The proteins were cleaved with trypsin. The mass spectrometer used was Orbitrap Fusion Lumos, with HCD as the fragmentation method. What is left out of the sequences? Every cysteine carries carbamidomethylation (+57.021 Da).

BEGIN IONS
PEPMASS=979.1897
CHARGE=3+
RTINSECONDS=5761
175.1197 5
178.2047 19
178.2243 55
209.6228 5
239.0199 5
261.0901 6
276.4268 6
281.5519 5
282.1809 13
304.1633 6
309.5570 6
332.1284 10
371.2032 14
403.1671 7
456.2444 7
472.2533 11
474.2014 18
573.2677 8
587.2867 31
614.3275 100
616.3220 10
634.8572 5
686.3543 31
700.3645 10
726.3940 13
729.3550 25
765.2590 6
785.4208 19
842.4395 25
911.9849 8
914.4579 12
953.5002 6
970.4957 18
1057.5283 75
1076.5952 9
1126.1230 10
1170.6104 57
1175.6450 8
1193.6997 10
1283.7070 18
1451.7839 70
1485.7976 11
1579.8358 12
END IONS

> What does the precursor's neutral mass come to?
That works out to 2934.547 Da: (m/z − 1.00728) × 3.

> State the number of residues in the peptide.
It has 26 residues.

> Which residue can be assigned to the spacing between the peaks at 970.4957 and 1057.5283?
For a gap of 87.0326, the match is serine (S), with residue mass 87.0320.

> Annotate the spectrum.
y1 at 175.1197 | int. ME at 261.0901 | int. PAI at 282.1809 | y2 at 304.1633 | int. AME at 332.1284 | int. K[GG]Q at 371.2032 | b4 at 403.1671 | int. TK[GG]Q at 472.2533 | b5 at 474.2014 | b6 at 587.2867 | y5 at 614.3275 | b7 at 686.3543 | y13^2 at 726.3940 | y6 at 729.3550 | b8 at 785.4208 | y7 at 842.4395 | b9 at 914.4579 | y16-17^2 at 953.5002 | y8 at 970.4957 | y9 at 1057.5283 | y10 at 1170.6104 | y11 at 1283.7070 | y13 at 1451.7839 | y14 at 1579.8358

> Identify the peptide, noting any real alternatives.
AAMEALVVEVTK[GG]QPAIISQLDPVNER (99%)

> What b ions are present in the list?
b4, b5, b6, b7, b8 and b9.

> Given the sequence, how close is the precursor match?
m/z (calc) = 979.1901; error = -0.4 ppm.

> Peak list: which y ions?
y1, y2, y5, y6, y7, y8, y9, y10, y11, y13 and y14.

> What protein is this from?
ATP-dependent RNA helicase A (DHX9, Q08211), residues 1105 to 1130.